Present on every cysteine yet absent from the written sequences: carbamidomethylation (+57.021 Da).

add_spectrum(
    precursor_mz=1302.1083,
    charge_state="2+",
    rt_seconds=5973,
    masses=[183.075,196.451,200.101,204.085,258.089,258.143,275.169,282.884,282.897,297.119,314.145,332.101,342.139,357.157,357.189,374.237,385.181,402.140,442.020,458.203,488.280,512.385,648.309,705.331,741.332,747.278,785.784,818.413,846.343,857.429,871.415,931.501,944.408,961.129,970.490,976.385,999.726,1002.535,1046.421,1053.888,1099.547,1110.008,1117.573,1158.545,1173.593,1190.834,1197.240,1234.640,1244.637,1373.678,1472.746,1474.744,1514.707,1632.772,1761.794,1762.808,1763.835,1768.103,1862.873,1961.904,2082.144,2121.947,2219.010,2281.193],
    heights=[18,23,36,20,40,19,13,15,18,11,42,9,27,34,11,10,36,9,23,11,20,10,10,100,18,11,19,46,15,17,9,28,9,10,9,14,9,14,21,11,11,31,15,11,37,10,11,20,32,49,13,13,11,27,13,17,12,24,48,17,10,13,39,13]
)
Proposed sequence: AQNAPCVTECVEAGNALLGCNVQK (99%)
Mods: only the fixed ones
Monoisotopic mass: 2602.1938 Da
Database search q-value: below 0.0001
Residues the ladder does not order: A1-Q2, C6-V7, T8-E9, G14-N15, Q23-K24
Explained peaks: 275.169 = y2, 374.237 = y3, 488.280 = y4, 648.309 = y5, 705.331 = y6, 818.413 = y7, 931.501 = y8, 1002.535 = y9, 1173.593 = y11, 1244.637 = y12, 1373.678 = y13, 1472.746 = y14, 1632.772 = y15, 1862.873 = y17, 2121.947 = y19, 2219.010 = y20, 1110.008 = y20(2+), 200.101 = b2, 314.145 = b3, 385.181 = b4, 741.332 = b7, 258.143 = y2-17, 1099.547 = y10-17, 183.075 = b2-17, 297.119 = b3-17, 357.189 = a4, 258.089 = internal-PC, 332.101 = internal-GCN, 357.157 = internal-PCV, 458.203 = internal-PCVT, 747.278 = internal-PCVTEC

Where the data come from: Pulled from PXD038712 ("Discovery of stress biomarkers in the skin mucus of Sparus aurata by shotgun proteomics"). The specimen is from Sparus aurata. Digestion was done with trypsin. Run on Q Exactive.